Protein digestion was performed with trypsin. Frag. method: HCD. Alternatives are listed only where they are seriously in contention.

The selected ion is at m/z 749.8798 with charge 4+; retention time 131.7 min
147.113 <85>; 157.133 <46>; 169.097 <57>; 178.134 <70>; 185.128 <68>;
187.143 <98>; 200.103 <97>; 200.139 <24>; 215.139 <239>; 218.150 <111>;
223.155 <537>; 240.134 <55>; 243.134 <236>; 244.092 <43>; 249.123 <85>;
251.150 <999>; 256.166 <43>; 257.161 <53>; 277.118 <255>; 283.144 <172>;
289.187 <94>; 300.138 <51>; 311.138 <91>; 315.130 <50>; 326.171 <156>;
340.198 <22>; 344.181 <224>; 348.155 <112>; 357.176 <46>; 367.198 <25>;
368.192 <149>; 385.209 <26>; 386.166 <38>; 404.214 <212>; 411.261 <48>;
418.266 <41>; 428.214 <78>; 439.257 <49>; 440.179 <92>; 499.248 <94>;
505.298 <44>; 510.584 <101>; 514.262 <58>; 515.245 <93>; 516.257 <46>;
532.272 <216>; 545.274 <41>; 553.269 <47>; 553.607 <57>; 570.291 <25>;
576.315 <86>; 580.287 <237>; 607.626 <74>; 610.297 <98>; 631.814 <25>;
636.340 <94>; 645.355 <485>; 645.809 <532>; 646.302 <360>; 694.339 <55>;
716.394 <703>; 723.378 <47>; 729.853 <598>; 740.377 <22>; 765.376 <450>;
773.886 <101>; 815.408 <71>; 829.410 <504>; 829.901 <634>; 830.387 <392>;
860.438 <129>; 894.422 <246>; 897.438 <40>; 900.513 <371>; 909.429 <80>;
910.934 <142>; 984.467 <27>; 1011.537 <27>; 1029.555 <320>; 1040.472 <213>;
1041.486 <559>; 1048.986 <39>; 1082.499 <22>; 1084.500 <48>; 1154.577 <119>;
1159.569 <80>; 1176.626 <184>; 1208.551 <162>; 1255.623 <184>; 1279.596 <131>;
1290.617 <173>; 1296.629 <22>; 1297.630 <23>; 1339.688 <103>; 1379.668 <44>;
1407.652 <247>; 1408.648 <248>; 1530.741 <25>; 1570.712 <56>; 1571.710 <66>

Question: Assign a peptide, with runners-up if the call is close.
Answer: HLPLDFHPMAMPAAQYFEAIALQDAAK (confidence 90%)

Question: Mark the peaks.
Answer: 147.113 (y_1), 218.150 (y_2), 289.187 (y_3), 404.214 (y_4), 532.272 (y_5), 645.355 (y_6), 716.394 (y_7), 900.513 (y_9), 1029.555 (y_10), 1176.626 (y_11), 1339.688 (y_12), 251.150 (b_2), 576.315 (b_5), 723.378 (b_6), 860.438 (b_7), 1159.569 (b_10), 580.287 (b_10^2+), 1290.617 (b_11), 645.809 (b_11^2+), 694.339 (b_12^2+), 729.853 (b_13^2+), 765.376 (b_14^2+), 510.584 (b_14^3+), 829.410 (b_15^2+), 553.269 (b_15^3+), 910.934 (b_16^2+), 607.626 (b_16^3+), 984.467 (b_17^2+), 1048.986 (b_18^2+), 1084.500 (b_19^2+), 200.139 (y_2-H2O), 514.262 (y_5-H2O), 515.245 (y_5-NH3), 1011.537 (y_10-H2O), 1040.472 (b_18-NH3^2+), 223.155 (a_2), 157.133 (AI-CO internal), 169.097 (PA internal), 185.128 (AI internal), 200.103 (AQ internal), 240.134 (PAA internal), 244.092 (QD internal), 249.123 (FE-CO internal), 256.166 (AIA internal), 277.118 (FE internal), 283.144 (YF-CO internal), 300.138 (PMA internal), 311.138 (YF internal), 315.130 (QDA internal), 326.171 (PLD internal), 348.155 (FEA internal), 357.176 (LQD internal), 368.192 (PAAQ internal), 385.209 (EAIA internal), 386.166 (QDAA internal), 428.214 (ALQD internal), 439.257 (LPLD internal), 440.179 (YFE internal), 610.297 (PLDFH internal), 553.607 (b_15^3+ isotope)

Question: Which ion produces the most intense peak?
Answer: Assignment for m/z 251.150: b_2, i.e. the first 2 residues (HL), charge 1+.

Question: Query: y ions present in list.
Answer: y1, y2, y3, y4, y5, y6, y7, y9, y10, y11 and y12.

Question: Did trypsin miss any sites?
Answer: Missed cleavages: none.

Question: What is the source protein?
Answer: Thiol:disulfide interchange protein (B9G79_14560, A0A1Z3NB67, Bdellovibrio bacteriovorus), residues 138 to 164.